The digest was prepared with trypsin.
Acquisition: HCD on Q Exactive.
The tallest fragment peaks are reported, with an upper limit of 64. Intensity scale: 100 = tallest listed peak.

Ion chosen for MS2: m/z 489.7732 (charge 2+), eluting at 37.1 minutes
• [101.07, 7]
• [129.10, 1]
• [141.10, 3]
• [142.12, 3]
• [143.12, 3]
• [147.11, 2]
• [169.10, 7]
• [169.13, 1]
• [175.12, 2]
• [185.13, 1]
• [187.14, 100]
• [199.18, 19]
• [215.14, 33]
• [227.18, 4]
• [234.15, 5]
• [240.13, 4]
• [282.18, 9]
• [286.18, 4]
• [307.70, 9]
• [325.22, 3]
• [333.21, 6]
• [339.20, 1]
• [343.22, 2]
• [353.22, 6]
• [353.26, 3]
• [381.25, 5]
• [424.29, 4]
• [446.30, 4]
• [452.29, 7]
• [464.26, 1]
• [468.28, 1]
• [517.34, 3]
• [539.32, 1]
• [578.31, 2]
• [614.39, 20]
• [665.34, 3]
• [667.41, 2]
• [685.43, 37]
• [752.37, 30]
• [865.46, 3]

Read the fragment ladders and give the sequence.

The precursor's neutral mass is 977.532 Da, given m/z 489.7732 and charge 2+.

The y-ion series, read from the C-terminus, with a start of 19.018 (water plus a proton):
y1 175.12: +156.10 = R
y ion 464.26: +289.14 = an unresolved gap
y ion 578.31: +114.05 = N
y ion 665.34: +87.03 = S
y ion 752.37: +87.03 = S
y ion 865.46: +113.09 = L/I
Last y ion to MH+: 113.08 = L/I

Result: LLSSN<gap 289.14>R, incomplete where a mass is shown. Mass does not tell L from I, so L stands for either.

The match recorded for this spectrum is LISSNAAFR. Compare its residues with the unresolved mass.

AAF accounts for the 289.14 gap (calc. 289.143).
Calculated mass 977.529 Da; observed 977.532 Da.

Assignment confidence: 99%
Assigned peaks:
175.12 → y1
199.18 → a2
227.18 → b2
464.26 → y4
578.31 → y5
665.34 → y6
752.37 → y7
865.46 → y8